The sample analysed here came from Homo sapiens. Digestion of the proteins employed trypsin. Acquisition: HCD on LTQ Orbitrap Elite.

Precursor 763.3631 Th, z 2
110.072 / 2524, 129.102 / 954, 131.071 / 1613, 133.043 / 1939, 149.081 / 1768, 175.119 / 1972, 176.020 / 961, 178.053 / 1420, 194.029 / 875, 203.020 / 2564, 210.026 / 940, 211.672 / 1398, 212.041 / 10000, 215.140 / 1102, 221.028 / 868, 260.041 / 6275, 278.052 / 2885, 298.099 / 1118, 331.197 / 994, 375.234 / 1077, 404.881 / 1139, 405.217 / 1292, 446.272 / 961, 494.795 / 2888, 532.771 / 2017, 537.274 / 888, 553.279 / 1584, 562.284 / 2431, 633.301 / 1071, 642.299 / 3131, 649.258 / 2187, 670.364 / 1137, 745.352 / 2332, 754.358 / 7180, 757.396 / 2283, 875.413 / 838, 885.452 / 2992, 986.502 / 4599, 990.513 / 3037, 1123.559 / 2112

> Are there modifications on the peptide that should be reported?
Yes; carbamidomethylation on C3.

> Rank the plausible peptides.
ELC(+57.02)HTQSSHASLR
Assignment confidence: 99%

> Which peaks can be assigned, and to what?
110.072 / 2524 [immonium H], 129.102 / 954 [?], 131.071 / 1613 [?], 133.043 / 1939 [immonium C(cam)], 149.081 / 1768 [?], 175.119 / 1972 [y1], 176.020 / 961 [?], 178.053 / 1420 [?], 194.029 / 875 [?], 203.020 / 2564 [?], 210.026 / 940 [?], 211.672 / 1398 [?], 212.041 / 10000 [?], 215.140 / 1102 [a2], 221.028 / 868 [?], 260.041 / 6275 [?], 278.052 / 2885 [?], 298.099 / 1118 [C(+57.02)H internal], 331.197 / 994 [?], 375.234 / 1077 [y3], 404.881 / 1139 [?], 405.217 / 1292 [?], 446.272 / 961 [y4], 494.795 / 2888 [?], 532.771 / 2017 [?], 537.274 / 888 [?], 553.279 / 1584 [y10-H2O++], 562.284 / 2431 [y10++], 633.301 / 1071 [?], 642.299 / 3131 [y11++], 649.258 / 2187 [?], 670.364 / 1137 [y6], 745.352 / 2332 [?], 754.358 / 7180 [precursor-H2O++], 757.396 / 2283 [y7], 875.413 / 838 [?], 885.452 / 2992 [y8], 986.502 / 4599 [y9], 990.513 / 3037 [?], 1123.559 / 2112 [y10]